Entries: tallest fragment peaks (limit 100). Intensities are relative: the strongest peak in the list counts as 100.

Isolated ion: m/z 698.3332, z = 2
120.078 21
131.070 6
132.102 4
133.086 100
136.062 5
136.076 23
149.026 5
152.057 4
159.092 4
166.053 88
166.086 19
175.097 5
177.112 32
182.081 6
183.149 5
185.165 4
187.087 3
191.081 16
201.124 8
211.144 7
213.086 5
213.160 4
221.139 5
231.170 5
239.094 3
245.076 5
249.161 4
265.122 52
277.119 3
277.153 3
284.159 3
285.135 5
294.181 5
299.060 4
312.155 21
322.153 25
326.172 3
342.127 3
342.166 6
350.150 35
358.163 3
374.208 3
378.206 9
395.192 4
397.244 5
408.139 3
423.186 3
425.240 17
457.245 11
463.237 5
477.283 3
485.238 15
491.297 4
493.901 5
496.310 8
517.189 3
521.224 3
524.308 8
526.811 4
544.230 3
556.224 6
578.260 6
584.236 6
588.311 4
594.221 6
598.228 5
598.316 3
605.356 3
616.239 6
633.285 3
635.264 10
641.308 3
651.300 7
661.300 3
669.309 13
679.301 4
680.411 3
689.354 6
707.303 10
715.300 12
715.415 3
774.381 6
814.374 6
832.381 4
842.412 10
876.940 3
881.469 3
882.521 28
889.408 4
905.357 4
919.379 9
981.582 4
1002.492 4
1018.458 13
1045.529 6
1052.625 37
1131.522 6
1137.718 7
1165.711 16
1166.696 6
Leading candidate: YWIDEPDVLVM(+15.99)
Estimated probability: 99%
Formula: C65H94N12O20S
Calculated mass: 1394.6428 Da
Matched intensity: 35%
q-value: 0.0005
Protein: Midasin (MDN1, Q9NU22)
Residues: 2508-2518
Measured neutral mass: 1394.652 Da
Peak assignments: 136.076 immonium Y | 159.092 immonium W | 166.053 y1 | 201.124 y2-CH4SO | 265.122 y2 | 312.155 int(PDV) | 322.153 a2 | 342.127 int(DEP) | 350.150 b2 | 358.163 int(IDE) | 378.206 y3 | 425.240 int(PDVL) | 463.237 b3 | 524.308 int(PDVLV) | 578.260 b4 | 689.354 y6 | 707.303 b5 | 919.379 b7 | 1018.458 b8

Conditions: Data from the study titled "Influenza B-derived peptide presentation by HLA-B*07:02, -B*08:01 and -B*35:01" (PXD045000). Sample species: Homo sapiens. The spectra come from peptides that were not subjected to protease digestion. Note that the instrument was Q Exactive.